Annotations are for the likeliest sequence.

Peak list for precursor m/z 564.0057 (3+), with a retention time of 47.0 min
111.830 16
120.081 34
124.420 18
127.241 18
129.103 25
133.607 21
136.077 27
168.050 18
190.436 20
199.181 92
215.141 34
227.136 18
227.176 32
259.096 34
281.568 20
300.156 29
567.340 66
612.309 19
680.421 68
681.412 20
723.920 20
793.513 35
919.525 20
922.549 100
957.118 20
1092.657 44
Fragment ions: y8 at 922.549, a2 at 199.181, y6 at 680.421, y5 at 567.340, y10 at 1092.657, y7 at 793.513, int. EE at 259.096, b2 at 227.176, int. ELG at 300.156
Candidate peptides:
1. LLEELGIEIIGHVVR (90%)
PTMs: none
Monoisotopic mass: 1688.9825 Da
Mass error: +7.5 ppm
Bond coverage: 6 of 14
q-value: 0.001
Order taken from the database: E3-L5, G6-I7, G11-R15

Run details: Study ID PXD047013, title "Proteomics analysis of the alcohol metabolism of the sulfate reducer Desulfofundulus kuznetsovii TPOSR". Organism: Desulfofundulus sp. TPOSR. Experimental condition: strain: TPOSR (DSM 110707); genome: GCF_011393055.1; material: cells; treatment: lactate (20 mM) as electron donor; time: mid-exponential phase. The enzyme used for digestion was trypsin. Instrument: Orbitrap Exploris 480 (fragmentation by HCD).